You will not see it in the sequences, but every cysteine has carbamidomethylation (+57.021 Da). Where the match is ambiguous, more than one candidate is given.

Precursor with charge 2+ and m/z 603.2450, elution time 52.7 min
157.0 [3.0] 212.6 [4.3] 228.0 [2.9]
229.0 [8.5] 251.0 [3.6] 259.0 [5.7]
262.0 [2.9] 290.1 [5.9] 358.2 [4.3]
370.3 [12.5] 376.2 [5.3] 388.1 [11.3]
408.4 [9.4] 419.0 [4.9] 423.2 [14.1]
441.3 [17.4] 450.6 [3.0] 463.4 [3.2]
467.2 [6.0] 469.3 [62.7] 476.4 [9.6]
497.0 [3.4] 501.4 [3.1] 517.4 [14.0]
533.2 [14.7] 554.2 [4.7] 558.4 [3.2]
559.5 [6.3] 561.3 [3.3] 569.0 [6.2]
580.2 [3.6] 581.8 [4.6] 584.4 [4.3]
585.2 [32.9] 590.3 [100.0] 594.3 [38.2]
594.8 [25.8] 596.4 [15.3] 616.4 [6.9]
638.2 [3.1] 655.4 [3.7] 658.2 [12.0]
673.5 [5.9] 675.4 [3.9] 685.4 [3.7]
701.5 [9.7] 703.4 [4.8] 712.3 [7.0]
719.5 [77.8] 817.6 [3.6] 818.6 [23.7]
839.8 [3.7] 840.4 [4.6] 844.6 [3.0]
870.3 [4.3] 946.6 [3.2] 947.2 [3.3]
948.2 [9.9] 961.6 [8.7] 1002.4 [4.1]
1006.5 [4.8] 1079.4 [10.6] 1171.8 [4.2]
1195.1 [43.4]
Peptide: EEEVEGGWDR
ID confidence: secure, 99%
PTMs: none | Precursor error: -20.1 ppm | Matched intensity: 50% | Source protein: Sulfite reductase, dissimilatory-type, subunit alpha (dsrA, A0A975GFS2) | Position in protein: 416-425 | Stretches of unproven order: W8-R10
Fragment ions: b3-H2O at 370.3, b3 at 388.1, b4-H2O at 469.3, y3 at 476.4, y4 at 533.2, y5 at 590.3, precursor-H2O++ at 594.3, b5 at 616.4, b6-H2O at 655.4, b6 at 673.5, y6-H2O at 701.5, y6 at 719.5, y7 at 818.6

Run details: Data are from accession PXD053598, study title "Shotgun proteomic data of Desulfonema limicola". The biological material was derived from Desulfonema limicola str. Jadebusen. The sample: strain: Jadebusen; material: cells; extract: whole-cell urea/thiourea lysate, tryptic in-solution digest (shotgun). Cleaved with trypsin. Spectra were acquired on Bruker Daltonics amaZon series. Low-resolution MS/MS; allow 0.5 m/z on fragment masses.